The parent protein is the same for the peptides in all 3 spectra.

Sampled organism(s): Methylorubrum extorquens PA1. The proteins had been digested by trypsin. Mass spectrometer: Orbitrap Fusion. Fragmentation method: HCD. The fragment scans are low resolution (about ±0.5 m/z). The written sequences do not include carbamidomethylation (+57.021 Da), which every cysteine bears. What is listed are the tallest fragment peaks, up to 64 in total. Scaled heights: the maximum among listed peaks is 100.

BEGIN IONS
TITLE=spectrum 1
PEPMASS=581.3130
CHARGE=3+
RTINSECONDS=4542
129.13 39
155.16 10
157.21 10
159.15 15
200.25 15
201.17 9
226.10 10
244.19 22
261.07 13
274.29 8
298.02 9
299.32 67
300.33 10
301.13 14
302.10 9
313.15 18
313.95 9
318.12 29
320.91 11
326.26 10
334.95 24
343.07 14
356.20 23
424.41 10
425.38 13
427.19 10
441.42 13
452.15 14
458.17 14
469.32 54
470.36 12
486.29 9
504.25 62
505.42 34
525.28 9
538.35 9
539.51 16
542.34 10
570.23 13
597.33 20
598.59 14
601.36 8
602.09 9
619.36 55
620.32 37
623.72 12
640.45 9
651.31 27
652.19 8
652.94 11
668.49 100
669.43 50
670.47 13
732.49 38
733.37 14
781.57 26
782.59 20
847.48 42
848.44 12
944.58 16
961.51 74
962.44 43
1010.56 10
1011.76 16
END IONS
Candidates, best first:
* KNIIQALNDLDWGNK (0.99)
Peak assignments: 668.49 is b6 | 961.51 is y8 | 299.32 is b5(2+) | 504.25 is y4 | 619.36 is y5 | 469.32 is b4 | 669.43 is b6 13C | 962.44 is y8 13C | 847.48 is y7 | 129.13 is y1-18 | 732.49 is y6 | 318.12 is y3 | 781.57 is b7 | 334.95 is b6(2+) | 356.20 is b3 | 244.19 is y2-17 | 597.33 is b5 | 159.15 is imm W | 733.37 is y6 13C | 261.07 is y2 | 848.44 is y7 13C | 470.36 is b4 13C | 1010.56 is b9 | 424.41 is y7(2+) | 486.29 is y4-18 | 601.36 is y5-18

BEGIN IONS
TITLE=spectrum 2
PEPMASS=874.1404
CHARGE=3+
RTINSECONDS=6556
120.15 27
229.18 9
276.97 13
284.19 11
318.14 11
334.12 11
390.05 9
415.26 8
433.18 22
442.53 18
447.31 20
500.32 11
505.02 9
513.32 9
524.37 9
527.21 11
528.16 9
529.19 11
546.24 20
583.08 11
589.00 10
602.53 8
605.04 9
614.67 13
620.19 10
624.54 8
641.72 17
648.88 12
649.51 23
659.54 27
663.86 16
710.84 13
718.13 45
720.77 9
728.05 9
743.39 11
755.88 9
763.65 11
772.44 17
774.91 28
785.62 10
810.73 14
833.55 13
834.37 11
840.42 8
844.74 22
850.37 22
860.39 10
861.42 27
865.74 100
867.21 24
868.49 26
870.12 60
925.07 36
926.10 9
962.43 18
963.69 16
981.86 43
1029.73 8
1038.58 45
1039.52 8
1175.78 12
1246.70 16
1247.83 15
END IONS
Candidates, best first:
* IGFEVLIETALGMANVEAIATSSKR (0.99)
Peak assignments: 718.13 is y14(2+) | 981.86 is y19(2+) | 925.07 is y18(2+) | 774.91 is y15(2+) | 659.54 is b6 | 120.15 is imm F | 868.49 is prec-18(3+) | 649.51 is y6 | 447.31 is b4 | 546.24 is b5 | 962.43 is y9 | 772.44 is b7 | 1246.70 is y12 | 1247.83 is y12 13C | 833.55 is y8 | 1175.78 is y11 | 318.14 is b3 | 860.39 is y17(2+)

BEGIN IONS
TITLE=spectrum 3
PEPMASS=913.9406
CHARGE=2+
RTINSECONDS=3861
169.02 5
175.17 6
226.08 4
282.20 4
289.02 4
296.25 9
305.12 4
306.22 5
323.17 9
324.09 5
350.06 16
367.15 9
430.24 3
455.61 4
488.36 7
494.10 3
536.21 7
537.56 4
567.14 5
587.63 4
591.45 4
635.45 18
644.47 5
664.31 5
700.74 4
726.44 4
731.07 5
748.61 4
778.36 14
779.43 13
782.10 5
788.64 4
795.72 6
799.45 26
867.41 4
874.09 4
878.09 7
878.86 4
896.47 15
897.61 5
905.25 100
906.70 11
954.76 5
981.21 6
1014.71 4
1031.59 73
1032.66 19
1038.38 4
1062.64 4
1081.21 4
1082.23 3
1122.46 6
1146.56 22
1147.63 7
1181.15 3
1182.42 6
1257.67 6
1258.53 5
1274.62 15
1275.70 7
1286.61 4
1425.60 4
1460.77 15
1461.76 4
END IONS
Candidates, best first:
* QTHWQDPWLFAQNR (0.99)
Peak assignments: 905.25 is prec-18(2+) | 1031.59 is y8 | 799.45 is y12(2+) | 1146.56 is y9 | 1032.66 is y8 13C | 635.45 is y5 | 350.06 is b3-17 | 1274.62 is y10 | 1460.77 is y11 | 778.36 is b6-18 | 367.15 is b3 | 536.21 is b4-17 | 488.36 is y4 | 1275.70 is y10 13C | 1147.63 is y9 13C | 175.17 is y1 | 1257.67 is y10-17 | 664.31 is b5-17 | 731.07 is y11(2+) | 1258.53 is y10-17 13C | 289.02 is y2 | 748.61 is y6 | 1014.71 is y8-17 | 1461.76 is y11 13C | 1062.64 is b8-17

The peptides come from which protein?
CoA ester lyase (mclA, P71503).

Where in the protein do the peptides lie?
KNIIQALNDLDWGNK (57-71), IGFEVLIETALGMANVEAIATSSKR (133-157), QTHWQDPWLFAQNR (199-212).

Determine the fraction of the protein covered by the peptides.
Of 324 residues, they cover 54 (17%).